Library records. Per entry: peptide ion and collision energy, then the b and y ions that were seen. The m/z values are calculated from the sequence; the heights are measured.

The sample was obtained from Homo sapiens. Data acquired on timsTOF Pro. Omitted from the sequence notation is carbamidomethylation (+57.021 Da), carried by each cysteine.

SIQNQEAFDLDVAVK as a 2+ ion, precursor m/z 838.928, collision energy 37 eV
329.18 (45) "b3"; 443.22 (57) "b4"; 571.28 (27) "b5"; 700.33 (62) "b6"; 771.36 (51) "b7"; 906.49 (100) "y8"; 977.53 (84) "y9"; 1106.57 (52) "y10";
1234.63 (19) "y11"; 1348.67 (17) "y12"; 1530.74 (53) "b14"

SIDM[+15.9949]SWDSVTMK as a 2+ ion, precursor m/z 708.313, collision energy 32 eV
316.15 (100) "b3"; 379.20 (96) "y3"; 463.19 (62) "b4"; 478.27 (63) "y4"; 565.30 (89) "y5"; 680.33 (88) "y6"; 851.32 (76) "b7"; 866.41 (53) "y7";
953.44 (47) "y8"; 1100.48 (60) "y9"; 1138.47 (58) "b10"; 1215.50 (51) "y10"

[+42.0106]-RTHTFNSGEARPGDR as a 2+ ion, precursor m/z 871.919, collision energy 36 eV
600.32 (81) "y5"; 671.36 (76) "y6"; 800.40 (100) "y7"; 857.42 (33) "y8"; 944.45 (52) "y9"; 1072.48 (48) "b9"; 1143.52 (99) "b10"; 1443.67 (75) "y13"

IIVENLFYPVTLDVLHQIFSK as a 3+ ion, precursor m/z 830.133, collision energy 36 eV
227.18 (23) "b2"; 234.14 (31) "y2"; 326.24 (57) "b3"; 381.21 (43) "y3"; 436.75 (15) "y7^2"; 455.29 (13) "b4"; 486.29 (5) "y8^2"; 494.30 (23) "y4";
543.80 (14) "y9^2"; 569.33 (50) "b5"; 600.34 (21) "y10^2"; 622.36 (17) "y5"; 650.87 (59) "y11^2"; 682.41 (40) "b6"; 700.40 (7) "y12^2"; 748.93 (45) "y13^2";
759.41 (28) "y6"; 829.48 (12) "b7"; 830.46 (100) "y14^2"; 872.50 (30) "y7"; 903.99 (38) "y15^2"; 934.02 (11) "b16^2"; 960.54 (17) "y16^2"; 971.57 (9) "y8";
992.55 (14) "b8"; 1017.56 (17) "y17^2"; 1082.08 (26) "y18^2"; 1086.59 (20) "y9"; 1089.60 (14) "b9"; 1131.61 (67) "y19^2"; 1188.15 (10) "y20^2"; 1188.67 (7) "b10";
1199.68 (37) "y10"; 1300.73 (15) "y11"; 1399.79 (2) "y12"; 1496.85 (14) "y13"; 1659.91 (2) "y14"

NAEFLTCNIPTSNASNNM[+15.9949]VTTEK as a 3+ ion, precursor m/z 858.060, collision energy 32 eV
377.20 (30) "y3"; 478.25 (44) "y4"; 520.24 (48) "y9^2"; 575.28 (34) "b5"; 656.30 (85) "y12^2"; 755.35 (47) "y14^2"; 811.89 (100) "y15^2"; 838.40 (64) "y7";
1039.47 (50) "y9"; 1063.49 (41) "b9"; 1110.51 (51) "y10"; 1509.68 (31) "y14"

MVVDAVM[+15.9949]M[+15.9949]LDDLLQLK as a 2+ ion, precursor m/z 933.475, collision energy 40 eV
231.12 (91) "b2"; 260.20 (82) "y2"; 388.26 (51) "y3"; 501.34 (68) "y4"; 516.25 (9) "b5"; 614.42 (74) "y5"; 615.32 (86) "b6"; 729.45 (43) "y6";
762.35 (79) "b7"; 844.48 (39) "y7"; 957.56 (44) "y8"; 1022.47 (36) "b9"; 1104.60 (100) "y9"; 1137.50 (38) "b10"

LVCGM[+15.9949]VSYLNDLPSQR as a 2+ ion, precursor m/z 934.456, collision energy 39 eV
373.19 (95) "b3"; 390.21 (58) "y3"; 487.26 (65) "y4"; 577.25 (77) "b5"; 600.35 (37) "y5"; 676.32 (48) "b6"; 715.37 (100) "y6"; 829.42 (57) "y7";
926.41 (40) "b8"; 942.50 (69) "y8"; 1192.60 (48) "y10"; 1381.65 (74) "b12"

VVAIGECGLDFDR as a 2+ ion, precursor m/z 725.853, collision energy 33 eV
270.18 (83) "b3"; 383.27 (37) "b4"; 437.21 (37) "y3"; 552.24 (79) "y4"; 569.33 (10) "b6"; 665.33 (35) "y5"; 722.35 (46) "y6"; 729.36 (43) "b7";
786.38 (17) "b8"; 882.38 (83) "y7"; 1011.42 (7) "y8"; 1014.49 (50) "b10"; 1068.44 (62) "y9"; 1181.53 (100) "y10"; 1252.56 (53) "y11"

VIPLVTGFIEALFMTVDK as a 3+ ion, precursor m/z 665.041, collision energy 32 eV
310.21 (51) "b3"; 370.69 (100) "y6^2"; 593.30 (30) "y5"; 827.50 (37) "b8"; 853.45 (35) "y7"; 890.98 (34) "y16^2"; 924.49 (20) "y8"